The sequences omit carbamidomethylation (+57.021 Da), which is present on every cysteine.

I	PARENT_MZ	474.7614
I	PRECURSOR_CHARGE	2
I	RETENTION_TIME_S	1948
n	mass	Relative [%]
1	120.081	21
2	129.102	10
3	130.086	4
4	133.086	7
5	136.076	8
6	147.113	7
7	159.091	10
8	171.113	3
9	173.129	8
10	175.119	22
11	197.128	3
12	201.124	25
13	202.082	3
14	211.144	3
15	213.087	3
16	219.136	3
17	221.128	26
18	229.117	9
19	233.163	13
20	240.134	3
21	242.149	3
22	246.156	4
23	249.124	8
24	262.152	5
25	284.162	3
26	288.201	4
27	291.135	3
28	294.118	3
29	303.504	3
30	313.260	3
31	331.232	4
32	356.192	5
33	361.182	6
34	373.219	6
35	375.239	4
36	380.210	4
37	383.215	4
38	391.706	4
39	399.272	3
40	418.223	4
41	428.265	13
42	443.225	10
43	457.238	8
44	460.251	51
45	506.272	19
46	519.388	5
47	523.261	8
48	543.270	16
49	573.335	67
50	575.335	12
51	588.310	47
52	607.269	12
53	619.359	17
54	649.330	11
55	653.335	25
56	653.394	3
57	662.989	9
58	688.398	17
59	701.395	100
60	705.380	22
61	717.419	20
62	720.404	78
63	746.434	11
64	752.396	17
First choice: DLFISPTR
Reliability: 0.98
PTMs: none | Error: +0.6 ppm | Protein match: GHMP kinase N-terminal domain-containing protein (CHLRE_02g145050v5, A8J0V1) | Location: 320-327 | Observed mass: 947.508 Da | Residues whose order the peaks leave open: D1-L2, P6-T7
Assignments: 175.12 = y1 | 373.22 = y3 | 460.25 = y4 | 573.34 = y5 | 720.40 = y6 | 229.12 = b2 | 356.19 = y3-NH3 | 443.23 = y4-NH3 | 201.12 = a2 | 120.08 = imm F

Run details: Sampled organism(s): Chlamydomonas reinhardtii. Recorded for this sample: material: cells, membrane-enriched pellet; treatment: UV-B; time: 16 h; medium: High Salt Medium. The proteins were cleaved with trypsin. Mass spectrometer: Q Exactive HF.